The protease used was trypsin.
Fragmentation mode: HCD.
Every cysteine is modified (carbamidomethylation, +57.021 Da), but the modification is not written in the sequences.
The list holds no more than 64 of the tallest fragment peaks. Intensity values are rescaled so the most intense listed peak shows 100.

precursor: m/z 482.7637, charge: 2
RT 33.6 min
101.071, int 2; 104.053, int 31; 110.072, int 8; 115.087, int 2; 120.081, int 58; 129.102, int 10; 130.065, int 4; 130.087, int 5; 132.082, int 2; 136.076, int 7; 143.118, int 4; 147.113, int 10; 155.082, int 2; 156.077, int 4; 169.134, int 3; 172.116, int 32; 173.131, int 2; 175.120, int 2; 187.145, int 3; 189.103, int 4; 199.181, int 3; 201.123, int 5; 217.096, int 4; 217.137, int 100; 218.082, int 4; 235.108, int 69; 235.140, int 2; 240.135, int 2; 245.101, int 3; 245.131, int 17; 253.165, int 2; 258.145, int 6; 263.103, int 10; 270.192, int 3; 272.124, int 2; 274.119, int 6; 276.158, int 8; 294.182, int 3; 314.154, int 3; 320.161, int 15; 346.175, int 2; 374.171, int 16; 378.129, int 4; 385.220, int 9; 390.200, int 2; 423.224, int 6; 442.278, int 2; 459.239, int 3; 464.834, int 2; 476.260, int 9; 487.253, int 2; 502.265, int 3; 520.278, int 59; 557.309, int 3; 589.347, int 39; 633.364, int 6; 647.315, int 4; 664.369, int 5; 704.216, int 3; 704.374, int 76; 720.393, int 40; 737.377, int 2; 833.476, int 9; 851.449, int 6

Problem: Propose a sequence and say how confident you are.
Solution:
#1 MISLPFEK | 99%

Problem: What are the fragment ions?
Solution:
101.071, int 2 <n/a>; 104.053, int 31 <imm. M>; 110.072, int 8 <n/a>; 115.087, int 2 <n/a>; 120.081, int 58 <imm. F>; 129.102, int 10 <y1-18>; 130.065, int 4 <n/a>; 130.087, int 5 <y1-17>; 132.082, int 2 <n/a>; 136.076, int 7 <n/a>; 143.118, int 4 <n/a>; 147.113, int 10 <y1>; 155.082, int 2 <n/a>; 156.077, int 4 <n/a>; 169.134, int 3 <n/a>; 172.116, int 32 <n/a>; 173.131, int 2 <int IS-28>; 175.120, int 2 <n/a>; 187.145, int 3 <n/a>; 189.103, int 4 <n/a>; 199.181, int 3 <n/a>; 201.123, int 5 <int IS>; 217.096, int 4 <n/a>; 217.137, int 100 <a2>; 218.082, int 4 <n/a>; 235.108, int 69 <n/a>; 235.140, int 2 <n/a>; 240.135, int 2 <n/a>; 245.101, int 3 <n/a>; 245.131, int 17 <b2>; 253.165, int 2 <n/a>; 258.145, int 6 <y2-18>; 263.103, int 10 <n/a>; 270.192, int 3 <n/a>; 272.124, int 2 <n/a>; 274.119, int 6 <n/a>; 276.158, int 8 <y2>; 294.182, int 3 <n/a>; 314.154, int 3 <b3-18>; 320.161, int 15 <n/a>; 346.175, int 2 <n/a>; 374.171, int 16 <int PFE>; 378.129, int 4 <n/a>; 385.220, int 9 <n/a>; 390.200, int 2 <n/a>; 423.224, int 6 <y3>; 442.278, int 2 <n/a>; 459.239, int 3 <n/a>; 464.834, int 2 <n/a>; 476.260, int 9 <n/a>; 487.253, int 2 <int LPFE>; 502.265, int 3 <y4-18>; 520.278, int 59 <y4>; 557.309, int 3 <n/a>; 589.347, int 39 <n/a>; 633.364, int 6 <y5>; 647.315, int 4 <n/a>; 664.369, int 5 <n/a>; 704.216, int 3 <n/a>; 704.374, int 76 <n/a>; 720.393, int 40 <y6>; 737.377, int 2 <n/a>; 833.476, int 9 <y7>; 851.449, int 6 <n/a>

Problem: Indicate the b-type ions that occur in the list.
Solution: b2.

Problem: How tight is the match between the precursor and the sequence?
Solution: Compared with the calculated m/z (482.7622), the error amounts to +3.0 ppm.

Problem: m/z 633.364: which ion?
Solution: The peak at m/z 633.364 comes from y5, that is, the last 5 residues (LPFEK), charge 1+.

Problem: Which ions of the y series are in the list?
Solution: y1, y2, y3, y4, y5, y6 and y7.